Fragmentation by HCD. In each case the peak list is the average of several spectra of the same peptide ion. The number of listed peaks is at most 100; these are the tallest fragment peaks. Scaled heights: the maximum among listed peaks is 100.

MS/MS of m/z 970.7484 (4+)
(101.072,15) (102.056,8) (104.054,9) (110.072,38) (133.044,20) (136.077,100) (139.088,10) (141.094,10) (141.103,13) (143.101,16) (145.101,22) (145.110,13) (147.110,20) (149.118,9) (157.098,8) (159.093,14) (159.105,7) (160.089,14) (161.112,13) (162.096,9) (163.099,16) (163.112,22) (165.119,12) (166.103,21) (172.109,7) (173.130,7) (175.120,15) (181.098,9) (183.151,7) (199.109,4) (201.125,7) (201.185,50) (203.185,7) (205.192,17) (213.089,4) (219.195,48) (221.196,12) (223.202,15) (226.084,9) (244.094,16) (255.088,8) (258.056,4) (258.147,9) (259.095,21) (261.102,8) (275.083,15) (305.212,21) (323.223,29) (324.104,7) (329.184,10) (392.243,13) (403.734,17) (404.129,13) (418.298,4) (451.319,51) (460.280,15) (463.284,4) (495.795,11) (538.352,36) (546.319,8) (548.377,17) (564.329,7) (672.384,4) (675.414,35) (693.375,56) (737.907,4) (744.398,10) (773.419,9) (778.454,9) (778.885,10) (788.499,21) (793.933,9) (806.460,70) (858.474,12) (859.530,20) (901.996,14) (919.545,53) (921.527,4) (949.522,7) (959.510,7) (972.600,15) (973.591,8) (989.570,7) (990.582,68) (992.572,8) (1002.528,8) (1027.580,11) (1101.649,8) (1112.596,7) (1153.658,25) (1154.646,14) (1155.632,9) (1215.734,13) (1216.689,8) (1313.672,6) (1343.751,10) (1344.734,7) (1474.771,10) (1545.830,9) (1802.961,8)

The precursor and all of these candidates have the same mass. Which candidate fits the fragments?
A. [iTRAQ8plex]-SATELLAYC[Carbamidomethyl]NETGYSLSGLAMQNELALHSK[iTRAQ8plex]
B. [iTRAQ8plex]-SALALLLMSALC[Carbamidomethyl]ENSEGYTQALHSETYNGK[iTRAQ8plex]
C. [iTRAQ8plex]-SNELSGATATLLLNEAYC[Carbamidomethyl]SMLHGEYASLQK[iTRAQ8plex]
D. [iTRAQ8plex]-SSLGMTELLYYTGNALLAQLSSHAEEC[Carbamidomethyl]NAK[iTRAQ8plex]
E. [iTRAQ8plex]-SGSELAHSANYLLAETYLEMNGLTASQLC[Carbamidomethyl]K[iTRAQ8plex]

A, [iTRAQ8plex]-SATELLAYC[Carbamidomethyl]NETGYSLSGLAMQNELALHSK[iTRAQ8plex].

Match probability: 0.99
Fragment assignments: imm Q 101.07 | imm E 102.06 | imm M 104.05 | imm H 110.07 | imm C(cam) 133.04 | imm Y 136.08 | SL-CO internal 173.13 | SL internal 201.13 | NE-H2O internal 226.08 | NE internal 244.09 | LSG internal 258.15 | C[Carbamidomethyl]N internal 275.08 | tag ion 305.21 | YC[Carbamidomethyl] internal 324.10 | SGLA internal 329.18 | b1 392.24 | C[Carbamidomethyl]NE internal 404.13 | y1 451.32 | b2 463.28 | y2 538.35 | b3-H2O 546.32 | b3 564.33 | y9^2 672.38 | y3 675.41 | b4 693.38 | y10^2 737.91 | y11^2 773.42 | a5 778.45 | y4 788.50 | b5 806.46 | y13^2 858.47 | y5 859.53 | y14^2 902.00 | b6 919.55 | y15-H2O^2 949.52 | y6 972.60 | y6 M+1 973.59 | b7 990.58 | y7 1101.65 | b8 1153.66 | b8 M+1 1154.65 | b8 M+2 1155.63 | y8 1215.73 | b9 1313.67 | y9 1343.75 | y9 M+1 1344.73 | y10 1474.77 | y11 1545.83 | y14 1802.96